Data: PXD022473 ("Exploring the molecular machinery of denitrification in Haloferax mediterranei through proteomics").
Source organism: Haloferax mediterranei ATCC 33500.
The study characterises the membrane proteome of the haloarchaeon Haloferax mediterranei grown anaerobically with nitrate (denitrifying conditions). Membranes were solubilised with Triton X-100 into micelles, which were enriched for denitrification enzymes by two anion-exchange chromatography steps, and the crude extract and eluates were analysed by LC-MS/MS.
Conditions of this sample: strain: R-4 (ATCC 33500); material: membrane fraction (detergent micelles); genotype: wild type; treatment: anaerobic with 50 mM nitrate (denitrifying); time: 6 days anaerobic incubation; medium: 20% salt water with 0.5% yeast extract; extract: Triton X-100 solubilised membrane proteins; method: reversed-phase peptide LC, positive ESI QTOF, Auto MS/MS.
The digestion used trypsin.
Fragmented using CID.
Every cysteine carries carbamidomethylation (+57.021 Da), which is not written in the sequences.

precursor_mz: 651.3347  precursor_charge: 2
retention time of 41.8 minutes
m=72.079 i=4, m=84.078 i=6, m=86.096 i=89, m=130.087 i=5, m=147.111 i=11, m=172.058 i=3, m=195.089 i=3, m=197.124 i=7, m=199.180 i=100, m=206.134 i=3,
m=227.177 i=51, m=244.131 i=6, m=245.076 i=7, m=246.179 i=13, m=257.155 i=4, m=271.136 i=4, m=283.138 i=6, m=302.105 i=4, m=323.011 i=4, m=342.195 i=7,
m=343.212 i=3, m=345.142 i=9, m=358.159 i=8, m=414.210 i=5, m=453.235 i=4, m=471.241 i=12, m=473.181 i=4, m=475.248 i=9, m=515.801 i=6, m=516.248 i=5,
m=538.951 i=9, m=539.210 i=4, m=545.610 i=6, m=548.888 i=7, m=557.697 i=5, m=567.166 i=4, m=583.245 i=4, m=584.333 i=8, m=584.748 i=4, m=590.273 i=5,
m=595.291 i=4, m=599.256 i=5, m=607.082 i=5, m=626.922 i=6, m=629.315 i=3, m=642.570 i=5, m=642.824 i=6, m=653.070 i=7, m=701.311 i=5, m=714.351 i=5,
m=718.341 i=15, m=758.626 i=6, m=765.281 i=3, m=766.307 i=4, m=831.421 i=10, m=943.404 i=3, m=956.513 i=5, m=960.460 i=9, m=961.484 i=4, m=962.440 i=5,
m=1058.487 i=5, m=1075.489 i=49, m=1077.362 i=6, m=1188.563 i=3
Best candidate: IIDELQDNDVK (near certain)
PTMs: none
Molecular formula: C55H92N14O22
Theoretical neutral mass: 1300.6511 Da
Explained intensity: 68%
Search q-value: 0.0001
Protein: Adenosine deaminase (HFX_2758, I3R875)
Organism: Haloferax mediterranei
Observed mass: 1300.655 Da
Peak assignments:
m=72.079 i=4 imm V, m=84.078 i=6 unassigned, m=86.096 i=89 imm L/I, m=130.087 i=5 y1-NH3, m=147.111 i=11 y1, m=172.058 i=3 unassigned, m=195.089 i=3 unassigned, m=197.124 i=7 unassigned, m=199.180 i=100 a2, m=206.134 i=3 unassigned,
m=227.177 i=51 b2, m=244.131 i=6 unassigned, m=245.076 i=7 internal-DE, m=246.179 i=13 y2, m=257.155 i=4 unassigned, m=271.136 i=4 unassigned, m=283.138 i=6 unassigned, m=302.105 i=4 unassigned, m=323.011 i=4 unassigned, m=342.195 i=7 b3,
m=343.212 i=3 unassigned, m=345.142 i=9 unassigned, m=358.159 i=8 internal-IDE, m=414.210 i=5 unassigned, m=453.235 i=4 b4-H2O, m=471.241 i=12 b4, m=473.181 i=4 unassigned, m=475.248 i=9 y4, m=515.801 i=6 unassigned, m=516.248 i=5 unassigned,
m=538.951 i=9 unassigned, m=539.210 i=4 unassigned, m=545.610 i=6 unassigned, m=548.888 i=7 unassigned, m=557.697 i=5 unassigned, m=567.166 i=4 unassigned, m=583.245 i=4 unassigned, m=584.333 i=8 b5, m=584.748 i=4 unassigned, m=590.273 i=5 y5,
m=595.291 i=4 unassigned, m=599.256 i=5 unassigned, m=607.082 i=5 unassigned, m=626.922 i=6 unassigned, m=629.315 i=3 unassigned, m=642.570 i=5 unassigned, m=642.824 i=6 prec-NH3²⁺, m=653.070 i=7 unassigned, m=701.311 i=5 y6-NH3, m=714.351 i=5 unassigned,
m=718.341 i=15 y6, m=758.626 i=6 unassigned, m=765.281 i=3 unassigned, m=766.307 i=4 unassigned, m=831.421 i=10 y7, m=943.404 i=3 unassigned, m=956.513 i=5 unassigned, m=960.460 i=9 y8, m=961.484 i=4 unassigned, m=962.440 i=5 unassigned,
m=1058.487 i=5 unassigned, m=1075.489 i=49 y9, m=1077.362 i=6 unassigned, m=1188.563 i=3 y10